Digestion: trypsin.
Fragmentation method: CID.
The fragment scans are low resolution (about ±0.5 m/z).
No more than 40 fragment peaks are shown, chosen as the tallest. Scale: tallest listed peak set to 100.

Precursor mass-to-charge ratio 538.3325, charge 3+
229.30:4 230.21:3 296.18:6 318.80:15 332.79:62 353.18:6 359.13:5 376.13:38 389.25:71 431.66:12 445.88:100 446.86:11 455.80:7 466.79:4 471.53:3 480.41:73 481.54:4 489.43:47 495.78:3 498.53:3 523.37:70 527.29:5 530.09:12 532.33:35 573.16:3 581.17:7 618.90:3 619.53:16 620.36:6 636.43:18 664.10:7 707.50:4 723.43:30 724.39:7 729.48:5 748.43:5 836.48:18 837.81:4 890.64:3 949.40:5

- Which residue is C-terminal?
  It is lysine (K).

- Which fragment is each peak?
  376.13: y1
523.37: y2
636.43: y3
318.80: y3²⁺
723.43: y4
836.48: y5
359.13: b1
527.29: b3
332.79: b4²⁺
389.25: b5²⁺
890.64: b6
445.88: b6²⁺
489.43: b7²⁺
480.41: b7-H2O²⁺
532.33: precursor-H2O³⁺
724.39: y4 isotope

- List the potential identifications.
  (tmt)-EPAHLLSLFK(tmt) 0.99

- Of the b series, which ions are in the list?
  b1, b3, b4, b5, b6 and b7.

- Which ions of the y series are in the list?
  y1, y2, y3, y4 and y5.

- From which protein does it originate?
  Scinderin (Scin, Q60604, Mus musculus), residues 478 to 487.

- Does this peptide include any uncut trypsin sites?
  None present.